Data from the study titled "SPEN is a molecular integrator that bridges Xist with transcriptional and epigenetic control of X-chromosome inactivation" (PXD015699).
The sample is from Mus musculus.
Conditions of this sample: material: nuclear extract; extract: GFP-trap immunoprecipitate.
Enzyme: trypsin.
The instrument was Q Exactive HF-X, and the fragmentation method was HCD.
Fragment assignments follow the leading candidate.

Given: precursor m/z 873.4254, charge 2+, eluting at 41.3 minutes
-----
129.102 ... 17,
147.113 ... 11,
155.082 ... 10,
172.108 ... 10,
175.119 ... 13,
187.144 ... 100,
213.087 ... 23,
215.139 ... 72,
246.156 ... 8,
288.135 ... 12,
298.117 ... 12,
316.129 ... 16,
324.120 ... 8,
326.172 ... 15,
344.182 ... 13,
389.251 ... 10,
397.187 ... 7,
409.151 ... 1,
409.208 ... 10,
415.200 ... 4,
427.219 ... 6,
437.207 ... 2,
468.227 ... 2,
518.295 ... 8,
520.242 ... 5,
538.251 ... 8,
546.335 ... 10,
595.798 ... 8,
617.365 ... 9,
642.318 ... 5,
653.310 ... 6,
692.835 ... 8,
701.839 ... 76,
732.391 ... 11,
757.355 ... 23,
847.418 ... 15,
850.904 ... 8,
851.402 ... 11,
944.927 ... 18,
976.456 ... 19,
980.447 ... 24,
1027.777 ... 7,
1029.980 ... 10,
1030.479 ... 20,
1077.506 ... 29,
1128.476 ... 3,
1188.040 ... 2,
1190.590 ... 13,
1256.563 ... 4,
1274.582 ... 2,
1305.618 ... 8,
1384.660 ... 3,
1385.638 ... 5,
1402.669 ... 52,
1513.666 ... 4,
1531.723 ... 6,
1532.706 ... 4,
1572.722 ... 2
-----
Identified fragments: 147.113: y1, 389.251: y3, 518.295: y4, 617.365: y5, 732.391: y6, 847.418: y7, 976.456: y8, 1077.506: y9, 1190.590: y10, 595.798: y10++, 1305.618: y11, 653.310: y11++, 1402.669: y12, 701.839: y12++, 1531.723: y13, 215.139: b2, 344.182: b3, 129.102: y1-H2O, 1384.660: y12-H2O, 1385.638: y12-NH3, 692.835: y12-H2O++, 757.355: y13-H2O++, 326.172: b3-H2O, 538.251: b5-H2O, 187.144: a2, 213.087: internal PD, 427.219: internal PDLT
Potential peptides:
1. TLEPDLTEDDVENKK, probability 0.99
Monoisotopic mass: 1744.8367 Da
Intensity explained: 69%
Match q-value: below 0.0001
Organism: Mus musculus
Measured neutral mass: 1744.836 Da
Residues the ladder does not order: T1-L2, N13-K14